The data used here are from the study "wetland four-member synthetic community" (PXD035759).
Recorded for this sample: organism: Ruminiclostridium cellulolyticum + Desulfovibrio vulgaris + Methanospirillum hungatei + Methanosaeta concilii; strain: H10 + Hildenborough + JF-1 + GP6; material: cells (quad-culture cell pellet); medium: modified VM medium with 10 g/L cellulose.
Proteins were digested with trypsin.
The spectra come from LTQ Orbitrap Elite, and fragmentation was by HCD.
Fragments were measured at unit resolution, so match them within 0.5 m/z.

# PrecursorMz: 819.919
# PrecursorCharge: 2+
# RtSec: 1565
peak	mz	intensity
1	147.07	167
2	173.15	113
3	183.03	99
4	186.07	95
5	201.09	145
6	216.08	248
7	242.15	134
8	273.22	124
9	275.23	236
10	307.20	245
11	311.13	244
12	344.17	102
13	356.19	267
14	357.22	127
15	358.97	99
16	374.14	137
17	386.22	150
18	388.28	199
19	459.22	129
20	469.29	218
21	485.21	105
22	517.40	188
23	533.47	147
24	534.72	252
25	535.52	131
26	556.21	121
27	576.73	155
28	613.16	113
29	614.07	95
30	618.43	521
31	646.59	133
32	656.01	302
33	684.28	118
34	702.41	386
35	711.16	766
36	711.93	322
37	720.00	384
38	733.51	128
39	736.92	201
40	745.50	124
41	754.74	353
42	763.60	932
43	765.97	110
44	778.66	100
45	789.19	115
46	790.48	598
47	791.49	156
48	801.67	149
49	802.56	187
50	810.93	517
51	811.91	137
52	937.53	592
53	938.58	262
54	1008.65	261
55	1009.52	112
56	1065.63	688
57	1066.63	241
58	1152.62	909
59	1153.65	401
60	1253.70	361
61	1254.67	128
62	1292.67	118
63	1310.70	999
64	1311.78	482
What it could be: {"ISQGTSGAFGDTELKK": 0.99}
Calculated monoisotopic mass: 1637.8261 Da
Explained intensity: 68%
Bonds covered: 15 of 15
Protein's organism: Ruminiclostridium cellulolyticum
Observed mass: 1637.823 Da
Order not fixed by the main ion series: none
Marked peaks:
147.07,y1
275.23,y2
388.28,y3
517.40,y4
618.43,y5
733.51,y6
790.48,y7
937.53,y8
1008.65,y9
1065.63,y10
533.47,y10^2
1152.62,y11
1253.70,y12
1310.70,y13
656.01,y13^2
720.00,y14^2
763.60,y15^2
201.09,b2
386.22,b4
702.41,b8
1292.67,y13-H2O
311.13,b3-H2O
469.29,b5-H2O
684.28,b8-H2O
173.15,a2
459.22,a5
810.93,precursor-H2O^2
791.49,y7+i
938.58,y8+i
1009.52,y9+i
1066.63,y10+i
1153.65,y11+i
1254.67,y12+i
1311.78,y13+i